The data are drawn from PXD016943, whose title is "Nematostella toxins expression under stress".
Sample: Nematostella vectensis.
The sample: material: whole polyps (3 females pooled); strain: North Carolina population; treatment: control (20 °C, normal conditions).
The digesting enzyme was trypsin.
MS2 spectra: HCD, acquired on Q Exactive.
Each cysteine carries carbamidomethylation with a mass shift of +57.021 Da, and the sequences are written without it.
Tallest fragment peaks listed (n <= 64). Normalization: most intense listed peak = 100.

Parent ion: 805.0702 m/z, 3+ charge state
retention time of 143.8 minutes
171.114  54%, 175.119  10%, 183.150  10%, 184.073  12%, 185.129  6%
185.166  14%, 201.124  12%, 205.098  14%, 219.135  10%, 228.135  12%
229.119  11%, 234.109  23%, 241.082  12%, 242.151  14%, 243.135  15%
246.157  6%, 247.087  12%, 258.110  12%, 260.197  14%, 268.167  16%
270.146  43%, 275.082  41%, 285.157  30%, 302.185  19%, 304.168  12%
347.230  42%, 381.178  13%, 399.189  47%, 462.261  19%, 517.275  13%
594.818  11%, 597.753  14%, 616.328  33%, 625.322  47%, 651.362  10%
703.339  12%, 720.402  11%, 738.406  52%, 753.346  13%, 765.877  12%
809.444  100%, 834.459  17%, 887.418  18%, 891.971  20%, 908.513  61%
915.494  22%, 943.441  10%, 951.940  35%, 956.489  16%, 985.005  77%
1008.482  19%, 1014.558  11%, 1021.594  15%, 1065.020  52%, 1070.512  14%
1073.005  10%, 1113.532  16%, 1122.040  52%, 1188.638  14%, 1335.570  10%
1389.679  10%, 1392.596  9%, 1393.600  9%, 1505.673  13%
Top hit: GINCGEDLDRDFLVALYDSIK - 99%
Mods: only the fixed ones | Chemical formula: C105H165N27O36S | Share of listed intensity explained: 59% | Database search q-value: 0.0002 | Observed mass: 2412.189 Da
Identified fragments:
171.114 → b2
185.129 → internal AL
201.124 → internal SI
228.135 → internal IN
229.119 → internal DL
247.087 → internal NC-28
260.197 → y2
275.082 → internal NC
285.157 → b3
347.230 → y3
462.261 → y4
625.322 → y5
720.402 → y12^2
738.406 → y6
753.346 → b13^2
809.444 → y7
834.459 → y14^2
891.971 → y15^2
908.513 → y8
956.489 → y16^2
985.005 → y17^2
1021.594 → y9
1065.020 → y18^2
1113.532 → y19-17^2
1122.040 → y19^2
1392.596 → b12
1393.600 → b12 isotope
1505.673 → b13